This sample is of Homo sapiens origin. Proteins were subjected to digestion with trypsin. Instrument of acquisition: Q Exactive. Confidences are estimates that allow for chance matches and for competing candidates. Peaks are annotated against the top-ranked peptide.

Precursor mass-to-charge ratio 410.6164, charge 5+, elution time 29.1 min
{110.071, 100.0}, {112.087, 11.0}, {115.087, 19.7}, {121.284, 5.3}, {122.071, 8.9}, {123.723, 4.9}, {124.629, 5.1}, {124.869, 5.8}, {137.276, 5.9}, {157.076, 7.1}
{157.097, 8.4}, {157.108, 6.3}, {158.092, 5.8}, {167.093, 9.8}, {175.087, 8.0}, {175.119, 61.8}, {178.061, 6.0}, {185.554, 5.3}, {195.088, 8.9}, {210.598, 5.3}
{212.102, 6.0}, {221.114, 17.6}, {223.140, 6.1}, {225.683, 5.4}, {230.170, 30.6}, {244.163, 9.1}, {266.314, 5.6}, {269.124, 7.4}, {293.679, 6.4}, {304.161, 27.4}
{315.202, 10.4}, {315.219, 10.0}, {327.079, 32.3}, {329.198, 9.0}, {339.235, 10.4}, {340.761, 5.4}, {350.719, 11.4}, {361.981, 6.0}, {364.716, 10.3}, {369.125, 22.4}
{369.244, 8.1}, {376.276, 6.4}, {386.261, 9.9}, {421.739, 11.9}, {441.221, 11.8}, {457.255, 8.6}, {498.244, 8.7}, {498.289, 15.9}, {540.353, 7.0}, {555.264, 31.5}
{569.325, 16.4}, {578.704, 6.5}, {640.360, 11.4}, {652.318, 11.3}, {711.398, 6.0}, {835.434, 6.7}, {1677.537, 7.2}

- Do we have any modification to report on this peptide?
  Yes, a TMT 6/10/11-plex tag on the N-terminus.

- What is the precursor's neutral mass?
  2048.046 Da, from (m/z − 1.00728) × 5.

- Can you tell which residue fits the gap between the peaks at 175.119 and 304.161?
  The separation is 129.042, consistent with glutamate (E) at residue mass 129.043.

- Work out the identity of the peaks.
  H immonium: 110.071
R-NH3 immonium: 112.087
y(1)-H2O: 157.108
y(1)-NH3: 158.092
int(GH-CO): 167.093
y(1): 175.119
int(GH): 195.088
int(PGG): 212.102
y(3)^2: 221.114
intact tag: 230.170
b(3)^2: 293.679
y(2): 304.161
b(4)^2: 329.198
b(5)^2: 364.716
b(6)^2: 421.739
y(3): 441.221
y(4): 498.244
b(2)-NH3: 498.289
y(5): 555.264
b(3)-NH3: 569.325
b(4)-NH3: 640.360
y(6): 652.318
b(5)-NH3: 711.398

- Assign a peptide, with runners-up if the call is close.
  [TMT6plex]-REAAANTNRPSPGGHER (0.99)

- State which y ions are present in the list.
  y1, y2, y3, y4, y5 and y6.

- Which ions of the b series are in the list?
  b3, b4, b5 and b6.

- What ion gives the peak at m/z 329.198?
  The signal at m/z 329.198 is annotated b(4)^2: the first 4 residues (REAA), charge 2+.